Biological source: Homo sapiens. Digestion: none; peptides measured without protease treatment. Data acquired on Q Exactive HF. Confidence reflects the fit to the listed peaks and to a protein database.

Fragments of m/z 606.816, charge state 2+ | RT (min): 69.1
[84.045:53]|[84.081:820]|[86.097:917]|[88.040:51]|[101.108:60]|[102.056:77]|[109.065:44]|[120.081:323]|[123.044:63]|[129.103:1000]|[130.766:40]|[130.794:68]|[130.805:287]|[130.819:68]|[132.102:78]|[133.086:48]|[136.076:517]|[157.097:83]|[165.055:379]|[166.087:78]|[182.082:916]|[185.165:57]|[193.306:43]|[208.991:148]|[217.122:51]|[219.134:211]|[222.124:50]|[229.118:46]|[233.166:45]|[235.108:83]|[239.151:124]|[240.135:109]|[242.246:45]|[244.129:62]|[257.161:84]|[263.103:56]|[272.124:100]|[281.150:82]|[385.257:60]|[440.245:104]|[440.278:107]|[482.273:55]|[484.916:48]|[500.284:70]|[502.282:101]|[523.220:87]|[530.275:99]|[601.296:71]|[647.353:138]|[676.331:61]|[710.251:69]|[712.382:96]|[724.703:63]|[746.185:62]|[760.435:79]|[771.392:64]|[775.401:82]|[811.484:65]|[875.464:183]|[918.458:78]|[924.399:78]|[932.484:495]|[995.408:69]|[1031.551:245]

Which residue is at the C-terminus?
Tyrosine, Y.

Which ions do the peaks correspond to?
int GV-CO (129.103); immonium L/I (86.097); y1 (182.082); immonium K-NH3 (84.081); immonium Y (136.076); b8 (932.484); immonium F (120.081); b9 (1031.551); b7 (875.464); b5 (647.353); b2-H2O (239.151); b2-NH3 (240.135); int DGV (272.124); b2 (257.161); int DF-CO (235.108); int GV (157.097); y2 (281.150); b6 (760.435); b4 (500.284); int KD (244.129); a1 (101.108); b3 (385.257); int DF (263.103); b4-H2O (482.273); immonium Q-NH3 (84.045); immonium D (88.040); int LD (229.118)

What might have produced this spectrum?
KQKDFLDGVY - 0.99

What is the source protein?
Filamin-B (FLNB, O75369), residues 502 to 511.

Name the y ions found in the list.
y1 and y2.

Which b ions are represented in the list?
b2, b3, b4, b5, b6, b7, b8 and b9.